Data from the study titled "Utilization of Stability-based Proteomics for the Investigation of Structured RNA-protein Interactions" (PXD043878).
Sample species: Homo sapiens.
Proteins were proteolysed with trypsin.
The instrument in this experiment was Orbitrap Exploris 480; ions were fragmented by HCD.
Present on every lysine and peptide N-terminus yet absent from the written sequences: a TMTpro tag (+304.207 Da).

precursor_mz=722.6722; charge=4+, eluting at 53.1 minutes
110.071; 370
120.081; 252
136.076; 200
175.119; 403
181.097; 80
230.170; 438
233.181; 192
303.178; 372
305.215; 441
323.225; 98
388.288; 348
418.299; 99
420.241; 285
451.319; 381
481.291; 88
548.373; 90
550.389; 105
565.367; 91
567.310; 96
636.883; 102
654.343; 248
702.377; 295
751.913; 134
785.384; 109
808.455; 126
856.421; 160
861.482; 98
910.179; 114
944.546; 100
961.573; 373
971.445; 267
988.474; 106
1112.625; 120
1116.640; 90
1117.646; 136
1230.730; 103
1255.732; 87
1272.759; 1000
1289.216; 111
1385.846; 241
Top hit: DFSMADKVLPTIPKEQR
Match probability: 99%
Monoisotopic mass: 2886.6459 Da | Explained intensity: 61% | Backbone bonds with an ion: 12 of 16 | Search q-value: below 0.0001 | From protein: Coatomer subunit beta' (COPB2, P35606) | Taxon: Homo sapiens | Neutral mass: 2886.660 Da
Matched peaks:
- 120.081: imm. F
- 175.119: y1
- 303.178: y2
- 305.215: whole tag
- 420.241: b1
- 481.291: y5^2+
- 567.310: b2
- 636.883: y8^2+
- 654.343: b3
- 702.377: b7^2+
- 751.913: b8^2+
- 785.384: b4
- 808.455: b9^2+
- 856.421: b5
- 944.546: y5-NH3
- 961.573: y5
- 971.445: b6
- 1255.732: y8-NH3
- 1272.759: y8
- 1385.846: y9